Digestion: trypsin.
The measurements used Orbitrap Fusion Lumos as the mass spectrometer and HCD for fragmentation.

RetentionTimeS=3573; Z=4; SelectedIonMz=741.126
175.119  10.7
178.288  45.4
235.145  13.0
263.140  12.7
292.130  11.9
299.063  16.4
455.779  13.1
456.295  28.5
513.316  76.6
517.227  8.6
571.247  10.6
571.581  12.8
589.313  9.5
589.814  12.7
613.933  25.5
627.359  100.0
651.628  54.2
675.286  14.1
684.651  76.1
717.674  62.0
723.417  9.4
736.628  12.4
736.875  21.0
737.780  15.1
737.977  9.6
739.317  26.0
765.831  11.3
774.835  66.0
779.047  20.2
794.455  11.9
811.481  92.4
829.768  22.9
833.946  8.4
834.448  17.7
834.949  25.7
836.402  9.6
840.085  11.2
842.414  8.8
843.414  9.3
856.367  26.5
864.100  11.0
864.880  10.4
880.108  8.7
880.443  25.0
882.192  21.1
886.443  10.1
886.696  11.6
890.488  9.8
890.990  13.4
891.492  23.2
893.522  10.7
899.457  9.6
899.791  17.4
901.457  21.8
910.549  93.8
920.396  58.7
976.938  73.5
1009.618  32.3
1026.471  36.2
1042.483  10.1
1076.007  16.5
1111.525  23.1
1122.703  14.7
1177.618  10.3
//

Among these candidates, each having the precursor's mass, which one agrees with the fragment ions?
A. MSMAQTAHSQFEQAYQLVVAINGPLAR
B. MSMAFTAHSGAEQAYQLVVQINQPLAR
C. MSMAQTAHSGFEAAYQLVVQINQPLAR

MSMAQTAHSQFEQAYQLVVAINGPLAR, labeled A.

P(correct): 0.99
Peak assignments:
| m/z | ion |
|---|---|
| 175.119 | y1 |
| 292.130 | YQ internal |
| 455.779 | y9^2+ |
| 456.295 | y4 |
| 513.316 | y5 |
| 627.359 | y6 |
| 675.286 | b12^2+ |
| 723.417 | y7-NH3 |
| 736.628 | prec-H2O^4+ |
| 736.875 | prec-NH3^4+ |
| 739.317 | b13^2+ |
| 765.831 | b14-H2O^2+ |
| 774.835 | b14^2+ |
| 794.455 | y8-NH3 |
| 811.481 | y8 |
| 856.367 | b15^2+ |
| 893.522 | y9-NH3 |
| 910.549 | y9 |
| 920.396 | b16^2+ |
| 976.938 | b17^2+ |
| 1009.618 | y10 |
| 1026.471 | b18^2+ |
| 1076.007 | b19^2+ |
| 1111.525 | b20^2+ |
| 1122.703 | y11 |